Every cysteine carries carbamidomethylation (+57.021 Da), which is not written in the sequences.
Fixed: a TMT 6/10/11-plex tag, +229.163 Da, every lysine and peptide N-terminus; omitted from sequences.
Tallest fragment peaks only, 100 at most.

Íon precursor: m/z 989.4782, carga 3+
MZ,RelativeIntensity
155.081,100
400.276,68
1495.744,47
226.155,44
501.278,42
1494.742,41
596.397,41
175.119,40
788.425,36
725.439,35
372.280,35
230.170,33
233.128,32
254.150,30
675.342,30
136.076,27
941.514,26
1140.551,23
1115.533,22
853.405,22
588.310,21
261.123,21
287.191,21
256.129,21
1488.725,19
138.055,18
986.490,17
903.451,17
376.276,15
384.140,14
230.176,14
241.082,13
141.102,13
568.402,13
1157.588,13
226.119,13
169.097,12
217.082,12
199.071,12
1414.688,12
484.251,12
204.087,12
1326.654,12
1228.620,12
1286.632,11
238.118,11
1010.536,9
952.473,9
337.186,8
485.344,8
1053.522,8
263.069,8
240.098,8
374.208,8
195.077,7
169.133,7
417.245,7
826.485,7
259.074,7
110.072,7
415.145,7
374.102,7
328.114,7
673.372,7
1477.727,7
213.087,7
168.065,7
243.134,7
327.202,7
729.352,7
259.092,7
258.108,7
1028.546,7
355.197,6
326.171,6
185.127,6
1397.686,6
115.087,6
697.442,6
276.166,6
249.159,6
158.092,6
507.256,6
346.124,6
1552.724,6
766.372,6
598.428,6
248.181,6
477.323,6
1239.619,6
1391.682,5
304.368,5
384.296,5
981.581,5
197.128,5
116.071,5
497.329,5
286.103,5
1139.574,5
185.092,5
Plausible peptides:
* GIPVETDSEEQPYLEM(ox)DLSSPQTR (99%)
Mods: oxidation on M16 | Chemical formula: C123[13C]4H201N30[15N]O48S | Precursor error: +2.1 ppm | Bond coverage: 18 of 23 | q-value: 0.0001 | Protein match: Caspase-8 (CASP8, Q14790) | Residues: 368-391 | Stretches of unproven order: P12-M16, P21-Q22
Peak labels:
m/z 136.08: imm Y
m/z 158.09: y1-17
m/z 175.12: y1
m/z 230.17: intact tag
m/z 276.17: y2
m/z 287.19: b1
m/z 326.17: int(PVE)
m/z 328.11: int(ETD-18)
m/z 346.12: int(ETD)
m/z 372.28: a2
m/z 374.21: int(PYL)
m/z 400.28: b2
m/z 484.25: y4-17
m/z 497.33: b3
m/z 501.28: y4
m/z 568.40: a4
m/z 588.31: y5
m/z 596.40: b4
m/z 675.34: y6
m/z 697.44: a5
m/z 725.44: b5
m/z 788.43: y7
m/z 826.49: b6
m/z 903.45: y8
m/z 941.51: b7
m/z 986.49: y9-64
m/z 1010.54: b8-18
m/z 1028.55: b8
m/z 1115.53: y10-64
m/z 1139.57: b9-18
m/z 1157.59: b9
m/z 1228.62: y11-64
m/z 1286.63: b10
m/z 1391.68: y12-64
m/z 1414.69: b11
m/z 1488.73: y13-64
m/z 1552.72: y13

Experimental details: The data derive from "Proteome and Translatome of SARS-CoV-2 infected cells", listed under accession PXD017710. Sample species: Homo sapiens. Recorded for this sample: run type: fraction series; material: cells; fraction: 1. Digestion enzyme: trypsin. Measured on Q Exactive HF (HCD).